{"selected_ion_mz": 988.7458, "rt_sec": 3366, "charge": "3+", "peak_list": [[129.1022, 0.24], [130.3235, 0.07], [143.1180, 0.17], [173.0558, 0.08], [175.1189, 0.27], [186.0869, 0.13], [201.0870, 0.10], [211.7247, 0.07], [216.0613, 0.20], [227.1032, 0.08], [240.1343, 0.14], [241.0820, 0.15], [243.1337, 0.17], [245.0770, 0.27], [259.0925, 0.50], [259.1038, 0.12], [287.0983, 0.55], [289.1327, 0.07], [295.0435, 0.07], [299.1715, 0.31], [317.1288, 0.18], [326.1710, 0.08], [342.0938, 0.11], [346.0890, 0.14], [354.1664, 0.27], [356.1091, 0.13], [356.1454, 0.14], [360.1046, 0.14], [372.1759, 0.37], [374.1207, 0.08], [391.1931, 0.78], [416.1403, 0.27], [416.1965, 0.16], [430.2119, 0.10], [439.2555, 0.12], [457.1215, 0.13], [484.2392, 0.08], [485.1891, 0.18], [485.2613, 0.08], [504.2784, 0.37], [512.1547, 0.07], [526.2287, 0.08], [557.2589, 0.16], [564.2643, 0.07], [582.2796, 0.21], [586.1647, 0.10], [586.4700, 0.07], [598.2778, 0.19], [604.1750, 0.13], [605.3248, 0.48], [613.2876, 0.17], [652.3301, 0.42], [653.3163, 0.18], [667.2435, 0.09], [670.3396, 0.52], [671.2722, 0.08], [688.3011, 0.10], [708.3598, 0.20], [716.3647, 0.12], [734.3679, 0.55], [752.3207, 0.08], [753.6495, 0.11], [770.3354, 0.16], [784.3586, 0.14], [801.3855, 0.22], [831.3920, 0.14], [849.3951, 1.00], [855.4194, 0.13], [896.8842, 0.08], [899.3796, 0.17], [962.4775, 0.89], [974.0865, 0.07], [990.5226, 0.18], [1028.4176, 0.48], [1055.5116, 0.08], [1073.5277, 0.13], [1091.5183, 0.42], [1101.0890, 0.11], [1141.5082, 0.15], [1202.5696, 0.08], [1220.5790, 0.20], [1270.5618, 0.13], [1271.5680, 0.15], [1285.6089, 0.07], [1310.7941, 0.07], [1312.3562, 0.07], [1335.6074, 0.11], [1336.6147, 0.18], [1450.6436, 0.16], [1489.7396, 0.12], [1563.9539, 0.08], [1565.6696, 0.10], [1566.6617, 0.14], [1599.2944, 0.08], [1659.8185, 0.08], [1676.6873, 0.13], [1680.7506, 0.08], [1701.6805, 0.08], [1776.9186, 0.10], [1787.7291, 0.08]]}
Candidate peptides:
1. [Carbamyl]-GDAEKPEEELEEDDDEELDETLSER | 0.99
PTMs: carbamylation on the N-terminus
Formula: C118H182N30O59
Error: -0.3 ppm
Cleavages seen: 19 of 24
Protein match: Mitochondrial import receptor subunit TOM22 homolog (TOMM22, Q9NS69)
Measured neutral mass: 2963.216 Da
Residues whose order the peaks leave open: G1-D2, K5-E7, S23-E24
Fragment ions:
* 849.3951 = y7
* 962.4775 = y8
* 391.1931 = y3
* 287.0983 = b3
* 734.3679 = y6
* 259.0925 = internal EE
* 1028.4176 = b9
* 605.3248 = y5
* 1091.5183 = y9
* 504.2784 = y4
* 372.1759 = internal EEL
* 175.1189 = y1
* 245.0770 = internal ED
* 416.1403 = b4
* 354.1664 = internal EEL-H2O
* 1220.5790 = y10
* 216.0613 = b2
* 485.1891 = internal PEEE
* 243.1337 = internal EL
* 899.3796 = b8
* 770.3354 = b7
* 416.1965 = y7-H2O²⁺
* 241.0820 = internal EE-H2O
* 1271.5680 = b11+i
* 1141.5082 = b10
* 1566.6617 = y13+i
* 831.3920 = y7-H2O
* 346.0890 = internal DDD
* 360.1046 = internal EDD
* 356.1454 = internal PEE
* 1073.5277 = y9-H2O
* 1270.5618 = b11
* 1676.6873 = y14-H2O
* 356.1091 = internal EED-H2O
* 716.3647 = y6-H2O
* 259.1038 = a3
* 342.0938 = internal EDD-H2O
* 1335.6074 = y11
* 1565.6696 = y13
* 201.0870 = internal AE
* 752.3207 = b7-H2O
* 374.1207 = internal EED
* 1202.5696 = y10-H2O
* 227.1032 = internal PE
* 526.2287 = b5-H2O
* 484.2392 = internal EKPE

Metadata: Species sampled: Homo sapiens. Experimental condition: clinical group: histologically normal; time: adult; material: monocytes; extract: basic reversed-phase peptide fractionation; method: basic reversed-phase fractionation, LTQ Orbitrap Elite; fraction: 16. Digestion enzyme: trypsin. Acquired with HCD fragmentation.